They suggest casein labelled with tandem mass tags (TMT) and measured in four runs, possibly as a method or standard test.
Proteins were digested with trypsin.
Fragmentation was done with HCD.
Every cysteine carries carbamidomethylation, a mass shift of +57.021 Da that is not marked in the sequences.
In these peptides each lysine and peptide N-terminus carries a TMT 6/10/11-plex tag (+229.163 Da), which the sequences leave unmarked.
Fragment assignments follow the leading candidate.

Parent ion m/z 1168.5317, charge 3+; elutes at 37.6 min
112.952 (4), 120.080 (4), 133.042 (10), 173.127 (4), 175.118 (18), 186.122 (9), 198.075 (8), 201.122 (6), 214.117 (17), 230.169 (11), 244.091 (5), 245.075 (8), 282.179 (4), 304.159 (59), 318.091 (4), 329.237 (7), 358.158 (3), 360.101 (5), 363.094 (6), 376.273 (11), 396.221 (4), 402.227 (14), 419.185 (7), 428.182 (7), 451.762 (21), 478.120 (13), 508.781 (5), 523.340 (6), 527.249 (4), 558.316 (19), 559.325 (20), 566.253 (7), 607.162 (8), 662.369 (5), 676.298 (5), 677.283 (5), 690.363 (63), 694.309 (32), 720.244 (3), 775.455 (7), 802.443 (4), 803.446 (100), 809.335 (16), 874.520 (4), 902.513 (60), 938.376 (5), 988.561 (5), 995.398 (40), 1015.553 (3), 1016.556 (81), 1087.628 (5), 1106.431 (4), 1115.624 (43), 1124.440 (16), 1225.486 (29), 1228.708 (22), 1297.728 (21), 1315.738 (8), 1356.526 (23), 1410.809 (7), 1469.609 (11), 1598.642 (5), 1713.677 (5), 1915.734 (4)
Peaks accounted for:
m/z 175.12: y1 +R
m/z 304.16: y2 +E
m/z 419.19: y3 +D
m/z 566.25: y4 +F
m/z 694.31: y5 +Q
m/z 809.34: y6 +D
m/z 938.38: y7 +E
m/z 995.40: y8 +G
m/z 1124.44: y9 +E
m/z 1225.49: y10 +T
m/z 1356.53: y11 +M
m/z 1469.61: y12 +L
m/z 1598.64: y13 +E
m/z 1713.68: y14 +D
m/z 1915.73: y16 +SD
m/z 329.24: b1 +V
m/z 559.33: b3 +TE
m/z 690.36: b4 +M
m/z 803.45: b5 +L
m/z 902.51: b6 +V
m/z 1016.56: b7 +N
m/z 1115.62: b8 +V
m/z 1228.71: b9 +L
m/z 1315.74: b10 +S
m/z 676.30: y5-H2O
m/z 677.28: y5-NH3
m/z 1106.43: y9-H2O
m/z 1297.73: b10-H2O
m/z 1410.81: b11-H2O
m/z 662.37: a4
m/z 775.46: a5
m/z 874.52: a6
m/z 988.56: a7
m/z 1087.63: a8
m/z 173.13: internal LS-CO
m/z 186.12: internal VN-CO
m/z 201.12: internal LS
m/z 214.12: internal VN
m/z 244.09: internal DQ
m/z 245.08: internal DE
m/z 318.09: internal SDD
m/z 358.16: internal DEL
m/z 360.10: internal DDE
m/z 363.09: internal CSD
m/z 478.12: internal CSDD
m/z 120.08: imm F
m/z 133.04: imm C(cam)
m/z 230.17: whole tag
Peptide: VTEMLVNVLSICSDDELMTEGEDQFDER
Match confidence: 99%
PTMs: only the fixed ones
Elemental formula: C143[13C]4H236N35[15N]O56S3
Precursor error: -7.4 ppm
Matched intensity: 87%
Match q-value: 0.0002
Precursor neutral mass: 3502.573 Da
Residues the ladder does not order: T2-E3, I11-C12, S13-D14